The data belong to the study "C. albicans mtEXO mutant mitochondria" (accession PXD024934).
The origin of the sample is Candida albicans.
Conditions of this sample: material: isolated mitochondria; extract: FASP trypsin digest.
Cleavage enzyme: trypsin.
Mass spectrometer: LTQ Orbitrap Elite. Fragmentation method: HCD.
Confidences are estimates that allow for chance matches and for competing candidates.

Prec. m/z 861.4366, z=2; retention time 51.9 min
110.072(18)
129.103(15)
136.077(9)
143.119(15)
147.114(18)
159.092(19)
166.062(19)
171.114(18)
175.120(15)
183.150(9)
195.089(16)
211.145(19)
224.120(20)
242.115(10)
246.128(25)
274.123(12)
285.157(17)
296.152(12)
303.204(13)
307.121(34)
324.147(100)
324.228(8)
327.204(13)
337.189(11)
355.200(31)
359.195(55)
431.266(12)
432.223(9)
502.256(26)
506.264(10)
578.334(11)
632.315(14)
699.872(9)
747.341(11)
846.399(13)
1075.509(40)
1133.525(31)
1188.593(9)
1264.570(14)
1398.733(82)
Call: WHPLLPDSEETNKR
Certainty: 0.90
Modifications: none; Molecular formula: C76H116N22O24; Calculated mass: 1720.8533 Da; Precursor error: +3.1 ppm; Measured neutral mass: 1720.859 Da; Order taken from the database: W1-H2, P3-L4, L5-K13
Assigned peaks:
m/z 110.072: H immonium
m/z 159.092: W immonium
m/z 175.120: y1
m/z 296.152: a2
m/z 324.147: b2
m/z 324.228: PLL internal
m/z 699.872: y12^2
m/z 846.399: y7-17
m/z 1188.593: y10
m/z 1398.733: y12